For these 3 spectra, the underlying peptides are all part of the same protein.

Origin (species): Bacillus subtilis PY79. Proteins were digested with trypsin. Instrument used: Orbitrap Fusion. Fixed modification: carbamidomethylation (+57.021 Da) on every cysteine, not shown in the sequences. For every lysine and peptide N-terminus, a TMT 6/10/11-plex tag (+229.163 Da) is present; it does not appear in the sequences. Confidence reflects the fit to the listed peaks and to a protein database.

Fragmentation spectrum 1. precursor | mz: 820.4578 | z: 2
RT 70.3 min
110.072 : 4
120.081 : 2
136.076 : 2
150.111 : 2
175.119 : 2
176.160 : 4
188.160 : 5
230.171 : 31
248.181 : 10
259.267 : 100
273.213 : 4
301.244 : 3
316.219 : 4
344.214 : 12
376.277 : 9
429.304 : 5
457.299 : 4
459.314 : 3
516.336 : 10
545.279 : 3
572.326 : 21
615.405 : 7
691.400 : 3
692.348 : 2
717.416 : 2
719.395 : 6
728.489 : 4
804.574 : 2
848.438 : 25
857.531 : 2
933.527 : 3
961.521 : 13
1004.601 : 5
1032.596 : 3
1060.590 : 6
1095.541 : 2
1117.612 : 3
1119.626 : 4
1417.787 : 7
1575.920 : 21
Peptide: NIDFEIVGM[Oxidation]K
Match probability: 0.99
Peak identities: 376.277 = y1, 344.214 = b1, 457.299 = b2, 572.326 = b3, 719.395 = b4, 848.438 = b5, 961.521 = b6, 1060.590 = b7, 1117.612 = b8, 459.314 = y2-CH4SO, 516.336 = y3-CH4SO, 615.405 = y4-CH4SO, 728.489 = y5-CH4SO, 857.531 = y6-CH4SO, 1004.601 = y7-CH4SO, 1119.626 = y8-CH4SO, 316.219 = a1, 429.304 = a2, 691.400 = a4, 933.527 = a6, 1032.596 = a7, 120.081 = immonium F, 230.171 = intact tag

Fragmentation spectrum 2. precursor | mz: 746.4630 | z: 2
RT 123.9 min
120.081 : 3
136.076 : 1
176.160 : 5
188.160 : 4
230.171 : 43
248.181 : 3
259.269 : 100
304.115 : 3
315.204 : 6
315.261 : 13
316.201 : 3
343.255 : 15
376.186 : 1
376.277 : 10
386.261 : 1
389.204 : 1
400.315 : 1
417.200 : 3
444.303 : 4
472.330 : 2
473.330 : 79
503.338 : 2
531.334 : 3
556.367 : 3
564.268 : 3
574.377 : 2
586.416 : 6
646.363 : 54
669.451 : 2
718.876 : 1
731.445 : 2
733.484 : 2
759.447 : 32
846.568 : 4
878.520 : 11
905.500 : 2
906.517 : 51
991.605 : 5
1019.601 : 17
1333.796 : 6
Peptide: ITSDIFIPK
Match probability: 0.99
Peak identities: 376.277 = y1, 473.330 = y2, 586.416 = y3, 733.484 = y4, 846.568 = y5, 343.255 = b1, 444.303 = b2, 531.334 = b3, 646.363 = b4, 759.447 = b5, 906.517 = b6, 1019.601 = b7, 315.261 = a1, 503.338 = a3, 878.520 = a6, 991.605 = a7, 304.115 = int TSD, 376.186 = int DIF, 417.200 = int TSDI, 120.081 = immonium F, 230.171 = intact tag

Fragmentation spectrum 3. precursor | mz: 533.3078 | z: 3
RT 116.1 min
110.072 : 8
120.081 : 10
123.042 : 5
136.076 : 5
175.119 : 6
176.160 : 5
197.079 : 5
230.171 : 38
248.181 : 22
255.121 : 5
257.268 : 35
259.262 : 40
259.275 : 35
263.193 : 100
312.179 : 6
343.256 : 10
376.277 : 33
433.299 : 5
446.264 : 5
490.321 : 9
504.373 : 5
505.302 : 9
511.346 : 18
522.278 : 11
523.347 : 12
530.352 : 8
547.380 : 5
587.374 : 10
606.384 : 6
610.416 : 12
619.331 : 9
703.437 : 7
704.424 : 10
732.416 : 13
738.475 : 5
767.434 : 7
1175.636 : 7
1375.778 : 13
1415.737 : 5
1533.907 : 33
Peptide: YEPLVPM[Oxidation]FK
Match probability: 0.99
Peak identities: 376.277 = y1, 523.347 = y2, 767.434 = y4, 522.278 = b2, 619.331 = b3, 732.416 = b4, 606.384 = y3-CH4SO, 703.437 = y4-CH4SO, 704.424 = a4, 120.081 = immonium F, 136.076 = immonium Y, 230.171 = intact tag

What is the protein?
Ribonuclease R (rnr, O32231).

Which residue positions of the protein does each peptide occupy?
ITSDIFIPK (160-168), YEPLVPMFK (389-397), NIDFEIVGMK (702-711).

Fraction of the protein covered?
Covered residues: 28/779 (4%).